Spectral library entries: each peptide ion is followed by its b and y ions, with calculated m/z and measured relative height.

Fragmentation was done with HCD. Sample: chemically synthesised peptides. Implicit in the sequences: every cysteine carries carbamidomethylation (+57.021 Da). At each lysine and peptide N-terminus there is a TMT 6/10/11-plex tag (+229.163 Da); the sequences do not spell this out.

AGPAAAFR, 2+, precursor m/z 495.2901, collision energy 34
[175.12, 890] y1
[301.21, 320] b1
[322.19, 40] y2
[358.23, 220] b2
[393.22, 30] y3
[464.26, 30] y4
[526.32, 340] b4
[597.36, 780] b5
[632.35, 170] y6
[668.39, 1000] b6
[689.37, 480] y7
[815.46, 290] b7

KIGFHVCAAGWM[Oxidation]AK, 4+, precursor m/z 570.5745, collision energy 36
[297.68, 40] y3++
[347.89, 90] b5+++
[376.28, 320] y1
[379.27, 20] b3++
[380.91, 70] b6+++
[390.72, 20] y4++
[434.26, 240] b7+++
[447.31, 530] y2
[452.80, 150] b4++
[457.94, 120] b8+++
[481.62, 60] b9+++
[500.62, 80] b10+++
[521.33, 620] b5++
[562.65, 20] b11+++
[570.87, 1000] b6++
[587.43, 20] b1
[594.35, 240] y3
[611.66, 10] b12+++
[650.88, 210] b7++
[686.40, 200] b8++
[721.92, 170] b9++
[750.43, 320] b10++
[780.43, 20] y4
[837.45, 60] y5
[843.47, 20] b11++
[904.60, 40] b4
[908.49, 20] y6
[979.52, 10] y7
[1041.66, 20] b5

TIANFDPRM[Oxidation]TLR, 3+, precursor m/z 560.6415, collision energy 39
[175.12, 800] y1
[288.20, 450] y2
[331.22, 800] b1
[389.25, 150] y3
[395.22, 600] y6++
[444.30, 600] b2
[515.34, 500] b3
[629.38, 550] b4
[776.45, 200] b5
[891.48, 1000] b6

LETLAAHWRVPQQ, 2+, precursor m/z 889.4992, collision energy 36
[147.08, 70] y1
[275.14, 60] y2
[343.25, 710] b1
[372.19, 710] y3
[471.26, 90] y4
[472.30, 850] b2
[483.28, 320] b7++
[573.34, 540] b3
[576.32, 100] b8++
[627.36, 220] y5
[654.37, 1000] b9++
[686.43, 470] b4
[703.91, 220] b10++
[752.44, 90] b11++
[757.47, 660] b5
[813.44, 350] y6
[816.46, 350] b12++
[828.50, 800] b6
[950.50, 320] y7
[965.56, 320] b7
[1021.53, 340] y8
[1092.57, 410] y9
[1151.64, 110] b8
[1205.65, 230] y10
[1306.70, 410] y11
[1406.81, 50] b10
[1435.74, 340] y12

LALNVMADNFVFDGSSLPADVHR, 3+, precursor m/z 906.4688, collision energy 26
[175.12, 82] y1
[312.18, 82] y2
[343.25, 16] b1
[347.69, 66] y6++
[404.23, 16] y7++
[411.25, 131] y3
[414.29, 33] b2
[519.77, 115] y10++
[526.27, 49] y4
[527.38, 49] b3
[577.28, 33] y11++
[597.31, 33] y5
[641.42, 115] b4
[650.82, 180] y12++
[694.36, 1000] y6
[700.35, 98] y13++
[740.49, 361] b5
[773.89, 33] y14++
[807.45, 164] y7
[830.91, 49] y15++
[871.53, 311] b6
[888.42, 16] y16++
[894.48, 279] y8
[923.94, 16] y17++
[942.56, 180] b7
[981.51, 131] y9
[1038.53, 328] y10
[1057.59, 180] b8
[1153.56, 361] y11
[1171.63, 230] b9
[1272.14, 49] b22++
[1300.63, 639] y12
[1318.70, 197] b10
[1399.70, 180] y13
[1417.77, 197] b11
[1546.76, 16] y14
[1564.84, 33] b12
[1679.87, 33] b13

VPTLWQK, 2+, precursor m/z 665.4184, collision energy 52
[329.24, 1000] b1
[376.28, 580] y1
[426.29, 60] b2
[504.33, 300] y2
[527.34, 130] b3
[640.42, 30] b4
[690.41, 150] y3
[803.50, 30] y4
[1001.60, 20] y6